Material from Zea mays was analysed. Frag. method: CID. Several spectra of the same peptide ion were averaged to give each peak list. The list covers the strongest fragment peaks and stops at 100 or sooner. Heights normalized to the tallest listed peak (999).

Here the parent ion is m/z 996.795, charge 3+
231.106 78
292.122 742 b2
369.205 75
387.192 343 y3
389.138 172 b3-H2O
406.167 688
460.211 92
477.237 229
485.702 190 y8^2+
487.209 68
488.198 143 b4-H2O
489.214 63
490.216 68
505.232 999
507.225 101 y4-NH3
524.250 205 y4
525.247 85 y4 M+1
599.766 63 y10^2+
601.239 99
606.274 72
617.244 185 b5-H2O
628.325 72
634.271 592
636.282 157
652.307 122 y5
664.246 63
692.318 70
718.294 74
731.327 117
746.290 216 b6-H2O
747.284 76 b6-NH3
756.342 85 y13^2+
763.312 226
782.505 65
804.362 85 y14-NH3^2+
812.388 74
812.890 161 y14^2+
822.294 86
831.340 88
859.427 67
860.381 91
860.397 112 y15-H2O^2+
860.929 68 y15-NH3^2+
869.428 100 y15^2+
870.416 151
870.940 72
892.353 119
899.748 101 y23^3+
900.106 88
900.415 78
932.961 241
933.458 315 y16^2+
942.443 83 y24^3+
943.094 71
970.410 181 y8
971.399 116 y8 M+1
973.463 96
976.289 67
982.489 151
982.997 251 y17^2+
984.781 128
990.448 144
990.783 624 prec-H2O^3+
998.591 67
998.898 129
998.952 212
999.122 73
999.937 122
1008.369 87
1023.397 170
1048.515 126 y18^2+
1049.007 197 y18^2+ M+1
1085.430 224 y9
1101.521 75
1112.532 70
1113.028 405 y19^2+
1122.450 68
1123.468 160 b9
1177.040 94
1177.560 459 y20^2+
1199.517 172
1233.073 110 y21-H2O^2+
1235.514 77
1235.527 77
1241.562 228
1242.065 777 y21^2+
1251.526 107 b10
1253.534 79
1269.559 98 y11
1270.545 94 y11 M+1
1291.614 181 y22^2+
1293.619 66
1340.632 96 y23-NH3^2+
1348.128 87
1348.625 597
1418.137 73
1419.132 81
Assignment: YQN[Deamidated]VEEEMVQLLQ[Deamidated]LAIDC[Carbamidomethyl]SAQHPDR
Reliability: high, 85%
Alternatives: YQ[Deamidated]NVEEEMVQLLQ[Deamidated]LAIDC[Carbamidomethyl]SAQHPDR (very low, 10%)
The doubt is over which residue is modified.
PTMs: deamidation on N3, deamidation on Q13 and carbamidomethylation on C18
Formula: C126H198N34O46S2
Explained intensity: 48%
Backbone bonds with an ion: 19 of 24
Order not shown by the fragments: Q13-L14, C18-A20, P23-R25